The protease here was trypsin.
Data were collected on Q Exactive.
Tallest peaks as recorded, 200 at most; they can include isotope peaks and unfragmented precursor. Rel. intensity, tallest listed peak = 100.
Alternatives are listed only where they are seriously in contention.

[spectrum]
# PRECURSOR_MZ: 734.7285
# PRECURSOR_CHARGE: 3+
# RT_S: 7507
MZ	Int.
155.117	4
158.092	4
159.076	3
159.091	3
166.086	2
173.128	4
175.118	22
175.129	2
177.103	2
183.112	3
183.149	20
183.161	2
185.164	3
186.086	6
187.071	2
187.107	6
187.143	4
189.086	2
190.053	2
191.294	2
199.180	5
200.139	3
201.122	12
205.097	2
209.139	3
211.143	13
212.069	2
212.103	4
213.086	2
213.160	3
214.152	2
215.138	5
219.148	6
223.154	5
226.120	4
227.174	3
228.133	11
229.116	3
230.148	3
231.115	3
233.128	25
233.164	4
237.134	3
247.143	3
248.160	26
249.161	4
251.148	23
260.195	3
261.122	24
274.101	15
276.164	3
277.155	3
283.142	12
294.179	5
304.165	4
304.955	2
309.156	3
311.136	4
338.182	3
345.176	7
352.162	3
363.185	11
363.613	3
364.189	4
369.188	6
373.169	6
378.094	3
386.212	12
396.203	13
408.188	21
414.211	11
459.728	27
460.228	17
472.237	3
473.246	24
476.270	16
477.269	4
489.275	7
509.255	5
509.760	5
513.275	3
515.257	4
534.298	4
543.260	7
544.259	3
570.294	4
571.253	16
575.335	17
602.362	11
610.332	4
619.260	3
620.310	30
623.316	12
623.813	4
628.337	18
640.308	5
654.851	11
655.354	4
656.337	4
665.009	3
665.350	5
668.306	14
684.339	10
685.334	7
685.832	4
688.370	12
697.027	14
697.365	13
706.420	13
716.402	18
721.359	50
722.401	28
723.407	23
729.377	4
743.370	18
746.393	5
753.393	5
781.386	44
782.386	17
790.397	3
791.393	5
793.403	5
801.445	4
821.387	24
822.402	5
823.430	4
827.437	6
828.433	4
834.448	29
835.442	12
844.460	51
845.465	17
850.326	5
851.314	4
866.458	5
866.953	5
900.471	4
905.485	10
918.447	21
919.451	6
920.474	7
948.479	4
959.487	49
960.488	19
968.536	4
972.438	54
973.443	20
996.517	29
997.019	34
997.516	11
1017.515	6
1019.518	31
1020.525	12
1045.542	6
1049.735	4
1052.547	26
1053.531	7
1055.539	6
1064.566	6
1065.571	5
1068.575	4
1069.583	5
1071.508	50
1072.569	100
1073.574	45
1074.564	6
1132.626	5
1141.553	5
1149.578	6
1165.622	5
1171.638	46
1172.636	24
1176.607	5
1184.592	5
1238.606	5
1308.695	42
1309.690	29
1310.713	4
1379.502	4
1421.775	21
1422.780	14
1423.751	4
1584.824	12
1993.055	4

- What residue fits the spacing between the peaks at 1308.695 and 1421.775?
  Difference 113.080, in line with leucine or isoleucine (L/I) (residue mass 113.084).

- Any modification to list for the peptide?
  Negative.

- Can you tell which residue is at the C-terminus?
  Arginine (R).

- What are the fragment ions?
    158.092 y1-NH3
  175.118 y1
  183.149 a2
  211.143 b2
  276.164 y2
  408.188 int(PYF)
  414.211 int(YLH)
  489.275 y4
  571.253 int(PYFY)
  602.362 y5
  654.851 y11++
  655.354 y11++ isotope
  668.306 int(PPYFY)
  684.339 int(PYFYL)
  697.027 y17+++
  697.365 y17+++ isotope
  716.402 y6
  753.393 a6
  781.386 b6
  782.386 b6 isotope
  827.437 y7-NH3
  828.433 y7-NH3 isotope
  844.460 y7
  845.465 y7 isotope
  866.458 y14++
  866.953 y14++ isotope
  959.487 y8
  960.488 y8 isotope
  996.517 y16++
  997.019 y16++ isotope
  997.516 y16++ 2nd isotope
  1055.539 y9-NH3
  1072.569 y9
  1073.574 y9 isotope
  1171.638 y10
  1172.636 y10 isotope
  1308.695 y11
  1309.690 y11 isotope
  1421.775 y12
  1422.780 y12 isotope

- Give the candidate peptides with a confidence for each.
  IPPYFYLHVLDQNLNVTR
Chance of being right: 0.99
Other contenders: n/a